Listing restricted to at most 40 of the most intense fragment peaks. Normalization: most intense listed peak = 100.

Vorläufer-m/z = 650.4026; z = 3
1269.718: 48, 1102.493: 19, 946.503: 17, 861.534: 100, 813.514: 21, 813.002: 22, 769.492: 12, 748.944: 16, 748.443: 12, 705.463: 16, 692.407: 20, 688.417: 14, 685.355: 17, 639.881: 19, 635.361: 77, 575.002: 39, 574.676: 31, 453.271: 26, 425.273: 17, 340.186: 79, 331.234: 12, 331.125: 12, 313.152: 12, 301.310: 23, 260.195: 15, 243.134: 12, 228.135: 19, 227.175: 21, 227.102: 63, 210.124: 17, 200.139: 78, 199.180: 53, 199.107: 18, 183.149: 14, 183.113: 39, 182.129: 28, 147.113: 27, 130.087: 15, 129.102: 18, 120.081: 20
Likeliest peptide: QVPSQIAVTRLIQALALK
Assignment confidence: 90%
Could also be: none found
PTMs: none; Chemical formula: C88H157N25O24; Theoretical neutral mass: 1948.1833 Da; Backbone bonds with an ion: 7 of 17; Protein: Leucine-rich PPR motif-containing protein, mitochondrial (Lrpprc, Q6PB66); Residues: 1134-1151; Neutral mass: 1948.186 Da
Marked peaks:
1269.718: 48 <unknown>, 1102.493: 19 <unknown>, 946.503: 17 <unknown>, 861.534: 100 <y16(2+)>, 813.514: 21 <unknown>, 813.002: 22 <y15(2+)>, 769.492: 12 <y14(2+)>, 748.944: 16 <unknown>, 748.443: 12 <unknown>, 705.463: 16 <y13(2+)>, 692.407: 20 <unknown>, 688.417: 14 <unknown>, 685.355: 17 <unknown>, 639.881: 19 <unknown>, 635.361: 77 <unknown>, 575.002: 39 <unknown>, 574.676: 31 <unknown>, 453.271: 26 <unknown>, 425.273: 17 <unknown>, 340.186: 79 <unknown>, 331.234: 12 <y3>, 331.125: 12 <unknown>, 313.152: 12 <int PSQ>, 301.310: 23 <unknown>, 260.195: 15 <y2>, 243.134: 12 <unknown>, 228.135: 19 <b2>, 227.175: 21 <unknown>, 227.102: 63 <unknown>, 210.124: 17 <b2-H2O>, 200.139: 78 <a2>, 199.180: 53 <unknown>, 199.107: 18 <unknown>, 183.149: 14 <unknown>, 183.113: 39 <unknown>, 182.129: 28 <unknown>, 147.113: 27 <y1>, 130.087: 15 <y1-NH3>, 129.102: 18 <y1-H2O>, 120.081: 20 <unknown>

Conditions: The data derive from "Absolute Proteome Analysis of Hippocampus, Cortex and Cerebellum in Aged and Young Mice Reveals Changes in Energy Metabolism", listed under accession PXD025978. The sample analysed here came from Mus musculus. Experimental condition: strain: C57BL/10J; extract: SDS lysate, MED FASP LysC and trypsin digest. Proteins were digested with trypsin. Instrument: Q Exactive HF, HCD.